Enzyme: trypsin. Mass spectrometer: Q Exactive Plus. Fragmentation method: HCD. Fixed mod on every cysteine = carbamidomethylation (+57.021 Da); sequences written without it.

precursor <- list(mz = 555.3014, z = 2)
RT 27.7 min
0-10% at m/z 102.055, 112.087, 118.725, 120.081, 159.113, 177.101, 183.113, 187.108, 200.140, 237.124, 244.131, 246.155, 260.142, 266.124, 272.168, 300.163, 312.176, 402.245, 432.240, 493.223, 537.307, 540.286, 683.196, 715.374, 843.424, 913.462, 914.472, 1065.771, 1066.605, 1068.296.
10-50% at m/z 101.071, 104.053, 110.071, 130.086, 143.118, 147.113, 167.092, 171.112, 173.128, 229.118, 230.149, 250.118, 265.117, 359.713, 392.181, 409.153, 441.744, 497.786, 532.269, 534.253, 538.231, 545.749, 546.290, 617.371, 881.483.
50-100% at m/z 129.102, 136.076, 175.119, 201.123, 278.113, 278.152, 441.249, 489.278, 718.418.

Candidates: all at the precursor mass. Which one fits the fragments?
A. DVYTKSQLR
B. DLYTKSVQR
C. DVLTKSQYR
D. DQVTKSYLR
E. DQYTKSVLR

B fits best.

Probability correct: 99%
Peak assignments: {"136.076": "Y immonium", "718.418": "y6+", "201.123": "a2+", "175.119": "y1+", "441.249": "y7++", "489.278": "y4+", "881.483": "y7+", "617.371": "y5+", "229.118": "b2+", "497.786": "y8++", "359.713": "y6++", "546.290": "parent-H2O++", "101.071": "Q immonium", "392.181": "b3+", "265.117": "internal YT", "230.149": "internal TK", "159.113": "internal SV-CO", "432.240": "y7-H2O++", "493.223": "b4+", "187.108": "internal SV", "112.087": "R-NH3 immonium", "237.124": "internal YT-CO", "402.245": "y3+"}